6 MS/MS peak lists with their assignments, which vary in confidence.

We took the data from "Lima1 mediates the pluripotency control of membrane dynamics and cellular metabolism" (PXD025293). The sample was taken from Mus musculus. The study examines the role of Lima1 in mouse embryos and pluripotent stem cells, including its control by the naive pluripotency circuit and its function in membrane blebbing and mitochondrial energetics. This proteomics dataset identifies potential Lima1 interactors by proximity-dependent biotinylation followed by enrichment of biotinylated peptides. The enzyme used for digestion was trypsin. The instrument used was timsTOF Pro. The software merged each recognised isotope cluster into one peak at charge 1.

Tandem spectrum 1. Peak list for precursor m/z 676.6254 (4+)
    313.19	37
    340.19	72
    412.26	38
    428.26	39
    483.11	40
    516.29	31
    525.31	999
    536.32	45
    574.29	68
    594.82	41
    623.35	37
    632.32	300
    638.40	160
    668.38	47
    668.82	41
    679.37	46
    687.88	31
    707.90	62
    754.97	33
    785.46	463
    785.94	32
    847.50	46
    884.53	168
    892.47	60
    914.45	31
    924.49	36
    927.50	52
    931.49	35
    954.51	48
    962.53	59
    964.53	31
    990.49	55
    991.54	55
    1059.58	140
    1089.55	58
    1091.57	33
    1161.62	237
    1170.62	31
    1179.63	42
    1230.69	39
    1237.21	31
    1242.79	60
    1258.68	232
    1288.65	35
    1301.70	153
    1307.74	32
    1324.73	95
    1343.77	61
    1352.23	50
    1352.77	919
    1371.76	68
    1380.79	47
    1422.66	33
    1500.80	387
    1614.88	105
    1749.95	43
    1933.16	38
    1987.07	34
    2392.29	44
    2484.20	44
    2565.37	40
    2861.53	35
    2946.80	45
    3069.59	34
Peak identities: 313.19: b3 | 340.19: PIE internal | 412.26: b4 | 632.32: y5 | 892.47: y7 | 927.50: y16-H2O++ | 991.54: y8 | 1161.62: b11 | 1230.69: a12 | 1258.68: b12 | 1343.77: a13 | 1371.76: b13 | 1500.80: b14
Suggested sequence: AQLVVIAHDVDPIELVVFLP[Oxidation]ALC[Carbamidomethyl]R
Match probability: 35%
Alternatives: none in contention

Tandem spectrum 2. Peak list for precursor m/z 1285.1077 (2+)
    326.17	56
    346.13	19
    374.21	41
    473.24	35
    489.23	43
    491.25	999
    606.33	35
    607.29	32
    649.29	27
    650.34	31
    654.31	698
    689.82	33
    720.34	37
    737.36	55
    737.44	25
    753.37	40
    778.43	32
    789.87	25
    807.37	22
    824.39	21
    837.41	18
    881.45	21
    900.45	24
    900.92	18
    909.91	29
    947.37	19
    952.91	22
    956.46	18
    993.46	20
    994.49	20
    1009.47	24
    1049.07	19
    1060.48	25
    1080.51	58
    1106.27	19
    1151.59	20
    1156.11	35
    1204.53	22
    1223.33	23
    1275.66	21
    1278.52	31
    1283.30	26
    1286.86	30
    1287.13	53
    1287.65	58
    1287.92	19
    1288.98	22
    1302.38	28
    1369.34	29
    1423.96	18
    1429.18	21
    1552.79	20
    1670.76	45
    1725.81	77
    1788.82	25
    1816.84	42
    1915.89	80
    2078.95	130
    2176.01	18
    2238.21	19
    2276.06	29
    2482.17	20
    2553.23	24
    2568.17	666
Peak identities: 326.17: PLD internal | 374.21: YPL internal | 473.24: y4-H2O | 489.23: YPLD internal | 491.25: y4 | 649.29: b6-NH3 | 654.31: y5 | 720.34: b7-NH3 | 737.36: b7 | 753.37: y6 | 807.37: b8-NH3 | 824.39: b8 | 900.45: y7 | 1009.47: b11 | 1060.48: y8 | 1080.51: b12 | 1816.84: b19 | 1915.89: b20 | 2078.95: b21 | 2176.01: b22
Suggested sequence: YFAGNLASGGAAGATSLC[Carbamidomethyl]FVYPLDF
Match probability: 90%
Alternatives: none in contention

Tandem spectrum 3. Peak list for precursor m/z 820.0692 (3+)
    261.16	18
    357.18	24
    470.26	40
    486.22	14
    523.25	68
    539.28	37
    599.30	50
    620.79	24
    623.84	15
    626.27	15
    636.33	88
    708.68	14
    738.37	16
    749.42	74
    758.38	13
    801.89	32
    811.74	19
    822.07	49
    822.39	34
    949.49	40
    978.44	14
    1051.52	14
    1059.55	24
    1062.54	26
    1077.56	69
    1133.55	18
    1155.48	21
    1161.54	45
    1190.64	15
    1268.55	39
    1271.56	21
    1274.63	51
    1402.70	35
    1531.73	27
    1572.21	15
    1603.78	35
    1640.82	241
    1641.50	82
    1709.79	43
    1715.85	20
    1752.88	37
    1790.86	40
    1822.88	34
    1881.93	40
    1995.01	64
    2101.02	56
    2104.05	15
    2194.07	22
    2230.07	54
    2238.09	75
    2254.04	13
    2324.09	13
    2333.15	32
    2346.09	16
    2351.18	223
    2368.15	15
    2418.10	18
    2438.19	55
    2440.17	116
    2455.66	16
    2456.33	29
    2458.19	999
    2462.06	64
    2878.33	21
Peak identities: 261.16: y2 | 357.18: b3 | 470.26: b4 | 523.25: y4 | 539.28: y9++ | 599.30: b5 | 626.27: b10-NH3++ | 636.33: y5 | 749.42: y6 | 949.49: y8 | 1051.52: y17++ | 1059.55: y9-H2O | 1077.56: y9 | 1155.48: b9 | 1190.64: y10 | 1268.55: b10 | 1709.79: b14 | 1822.88: b15 | 2230.07: y18 | 2458.19: prec
Suggested sequence: IDQLEC[Carbamidomethyl]DH[Oxidation]QLIQEALIFDNK
Match probability: 70%
Alternatives: none in contention

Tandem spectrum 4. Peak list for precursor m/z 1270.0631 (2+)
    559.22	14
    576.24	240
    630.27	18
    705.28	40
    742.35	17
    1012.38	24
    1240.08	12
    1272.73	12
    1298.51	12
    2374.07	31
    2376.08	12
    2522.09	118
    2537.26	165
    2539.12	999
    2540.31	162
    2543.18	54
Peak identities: 559.22: y5-NH3 | 576.24: y5 | 705.28: y6 | 742.35: b6 | 1012.38: y8 | 1298.51: y11 | 2374.07: b21 | 2539.12: prec
Suggested sequence: AYHEQLSVAEITNAC[Carbamidomethyl]FEPANQM[Oxidation]
Match probability: 90%
Alternatives: none in contention

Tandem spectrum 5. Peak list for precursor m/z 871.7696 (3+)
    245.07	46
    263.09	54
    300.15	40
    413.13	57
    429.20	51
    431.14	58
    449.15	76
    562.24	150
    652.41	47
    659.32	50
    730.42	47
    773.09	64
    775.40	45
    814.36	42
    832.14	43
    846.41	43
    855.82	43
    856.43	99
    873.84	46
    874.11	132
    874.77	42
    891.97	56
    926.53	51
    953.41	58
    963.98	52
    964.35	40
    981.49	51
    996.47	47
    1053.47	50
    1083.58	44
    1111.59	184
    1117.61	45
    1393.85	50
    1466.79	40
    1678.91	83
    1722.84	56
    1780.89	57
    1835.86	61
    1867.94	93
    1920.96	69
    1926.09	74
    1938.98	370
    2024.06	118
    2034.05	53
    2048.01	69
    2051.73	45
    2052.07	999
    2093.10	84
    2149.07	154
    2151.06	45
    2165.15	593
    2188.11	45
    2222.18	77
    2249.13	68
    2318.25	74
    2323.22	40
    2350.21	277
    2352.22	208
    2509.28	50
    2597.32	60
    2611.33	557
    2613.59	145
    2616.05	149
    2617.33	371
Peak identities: 245.07: y2-H2O | 263.09: y2 | 429.20: LGEE internal | 431.14: y4-H2O | 449.15: y4 | 562.24: y5 | 1111.59: b20++ | 1867.94: b16 | 1920.96: b17-H2O | 1938.98: b17 | 2034.05: b18-H2O | 2052.07: b18 | 2165.15: b19 | 2222.18: b20
Suggested sequence: IPNFWVTTFVNHPQVSALLGEED
Match probability: 85%
Alternatives: none in contention

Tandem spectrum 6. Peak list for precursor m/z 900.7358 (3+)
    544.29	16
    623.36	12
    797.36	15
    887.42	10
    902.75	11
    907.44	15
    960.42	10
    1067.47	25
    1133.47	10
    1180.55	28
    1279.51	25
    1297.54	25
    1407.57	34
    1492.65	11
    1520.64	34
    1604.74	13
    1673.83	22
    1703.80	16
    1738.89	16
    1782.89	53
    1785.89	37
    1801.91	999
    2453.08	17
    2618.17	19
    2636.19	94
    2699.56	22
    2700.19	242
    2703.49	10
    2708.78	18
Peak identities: 544.29: y4 | 907.44: y7 | 960.42: y15++ | 1067.47: y8 | 1180.55: y9 | 1279.51: b11 | 1407.57: b12 | 1492.65: a13 | 1520.64: b13 | 2700.19: prec
Suggested sequence: MVHNGIEYGDM[Dioxidation]QLIC[Carbamidomethyl]EAYHLM[Oxidation]K
Match probability: 35%
Alternatives: none in contention